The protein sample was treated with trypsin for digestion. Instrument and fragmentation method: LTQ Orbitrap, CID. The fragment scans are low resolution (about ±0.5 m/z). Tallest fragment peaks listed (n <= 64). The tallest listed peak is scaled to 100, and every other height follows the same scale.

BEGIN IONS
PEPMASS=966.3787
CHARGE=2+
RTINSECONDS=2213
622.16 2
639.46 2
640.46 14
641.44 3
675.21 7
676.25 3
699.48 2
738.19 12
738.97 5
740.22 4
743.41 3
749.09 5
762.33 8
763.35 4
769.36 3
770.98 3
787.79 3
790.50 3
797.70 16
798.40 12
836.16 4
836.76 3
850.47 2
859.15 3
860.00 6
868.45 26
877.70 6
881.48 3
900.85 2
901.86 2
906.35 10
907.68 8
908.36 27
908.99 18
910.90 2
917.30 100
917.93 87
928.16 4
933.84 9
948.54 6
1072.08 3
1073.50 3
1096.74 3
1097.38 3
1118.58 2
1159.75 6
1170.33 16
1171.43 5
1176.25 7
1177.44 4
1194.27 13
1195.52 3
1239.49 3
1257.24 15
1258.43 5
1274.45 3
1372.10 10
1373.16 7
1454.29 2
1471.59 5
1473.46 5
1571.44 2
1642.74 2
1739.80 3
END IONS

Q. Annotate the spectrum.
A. 738.19 y6, 906.35 y8, 1170.33 y10, 1257.24 y11, 1471.59 y13, 900.85 y16(2+), 675.21 b6, 762.33 b7, 859.15 b8, 1194.27 b11, 1571.44 b14, 640.46 y6-98, 1239.49 y11-18, 1274.45 y12-98, 928.16 b9-98, 1176.25 b11-18, 1473.46 b14-98, 917.30 prec-98(2+), 641.44 y6-98 isotope, 676.25 b6 isotope, 763.35 b7 isotope, 1171.43 y10 isotope, 1177.44 b11-18 isotope, 1258.43 y11 isotope

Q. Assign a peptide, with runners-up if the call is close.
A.
  MEAEVDSPS[+79.9663]PAPS[+79.9663]LGER | near certain

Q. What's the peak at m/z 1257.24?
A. The peak at m/z 1257.24 comes from y11, that is, the last 11 residues (SPSPAPSLGER), charge 1+.

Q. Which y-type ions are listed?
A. y6, y8, y10, y11, y13 and y16.